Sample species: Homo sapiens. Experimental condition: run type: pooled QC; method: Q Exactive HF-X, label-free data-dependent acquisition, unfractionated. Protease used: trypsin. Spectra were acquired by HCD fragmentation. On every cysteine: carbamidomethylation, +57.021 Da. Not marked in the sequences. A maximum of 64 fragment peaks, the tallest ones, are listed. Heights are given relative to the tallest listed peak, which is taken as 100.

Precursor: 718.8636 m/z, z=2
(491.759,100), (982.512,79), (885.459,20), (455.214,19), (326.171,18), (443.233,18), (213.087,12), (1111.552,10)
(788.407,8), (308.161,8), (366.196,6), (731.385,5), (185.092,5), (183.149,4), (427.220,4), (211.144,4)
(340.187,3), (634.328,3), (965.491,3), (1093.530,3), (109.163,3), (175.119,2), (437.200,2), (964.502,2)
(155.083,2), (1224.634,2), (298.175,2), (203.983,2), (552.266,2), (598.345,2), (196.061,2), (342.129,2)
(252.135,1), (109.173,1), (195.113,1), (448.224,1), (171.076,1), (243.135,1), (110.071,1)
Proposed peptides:
1) DPIEPPGPPTNFR [0.99]
Modifications: none | Elemental formula: C65H97N17O20 | Theoretical neutral mass: 1435.7096 Da | Error: +2.1 ppm | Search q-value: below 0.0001 | Protein match: Titin (TTN, Q8WZ42) | Organism: Homo sapiens | Order not fixed by the main ion series: D1-P2, P9-F12
Fragment annotation: 175.119 = y1, 634.328 = y5, 731.385 = y6, 366.196 = y6++, 788.407 = y7, 885.459 = y8, 443.233 = y8++, 982.512 = y9, 491.759 = y9++, 1111.552 = y10, 1224.634 = y11, 213.087 = b2, 326.171 = b3, 455.214 = b4, 552.266 = b5, 964.502 = y9-H2O, 965.491 = y9-NH3, 308.161 = b3-H2O, 437.200 = b4-H2O, 185.092 = a2, 298.175 = a3, 427.220 = a4, 155.083 = int PG, 183.149 = int PI-CO, 195.113 = int PP, 211.144 = int PI, 243.135 = int IE, 252.135 = int PPG, 340.187 = int PIE